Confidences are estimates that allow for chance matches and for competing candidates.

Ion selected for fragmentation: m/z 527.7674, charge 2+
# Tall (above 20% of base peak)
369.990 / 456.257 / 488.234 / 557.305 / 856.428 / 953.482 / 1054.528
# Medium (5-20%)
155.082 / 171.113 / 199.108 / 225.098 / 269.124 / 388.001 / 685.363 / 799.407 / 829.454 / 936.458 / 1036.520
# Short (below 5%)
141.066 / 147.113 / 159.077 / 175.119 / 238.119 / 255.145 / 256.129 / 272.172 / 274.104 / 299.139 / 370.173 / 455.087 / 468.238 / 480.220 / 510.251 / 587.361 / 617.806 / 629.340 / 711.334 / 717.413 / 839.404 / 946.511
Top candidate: TPGNQTPSPR
How sure: secure
Mods: none | Elemental formula: C43H71N15O16 | Monoisotopic mass: 1053.5203 Da | Explained intensity: 73% | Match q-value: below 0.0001 | Protein: Probable ATP-dependent RNA helicase DDX20 (Ddx20, Q9JJY4) | Protein positions: 489-498 | Species: Mus musculus | Precursor neutral mass: 1053.520 Da | Residues the ladder does not order: P7-S8
Explained peaks: 155.08 -> int(PG); 171.11 -> a2; 175.12 -> y1; 199.11 -> b2; 238.12 -> b3-H2O; 255.15 -> y2-NH3; 256.13 -> b3; 269.12 -> int(PGN); 272.17 -> y2; 370.17 -> b4; 456.26 -> y4; 468.24 -> y9-H2O^2; 480.22 -> b5-H2O; 557.31 -> y5; 685.36 -> y6; 799.41 -> y7; 839.40 -> y8-NH3; 856.43 -> y8; 936.46 -> y9-NH3; 953.48 -> y9; 1054.53 -> precursor

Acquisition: Taxon: Mus musculus. Experimental condition: material: RNA pull-down eluate from differentiated neuronal cell lysate; extract: desthiobiotinylated RNA affinity purification. Proteins were digested with trypsin. Data acquired on Q Exactive HF. The peak lists were processed by MaxQuant, which moves fragments of known charge to their 1+ m/z.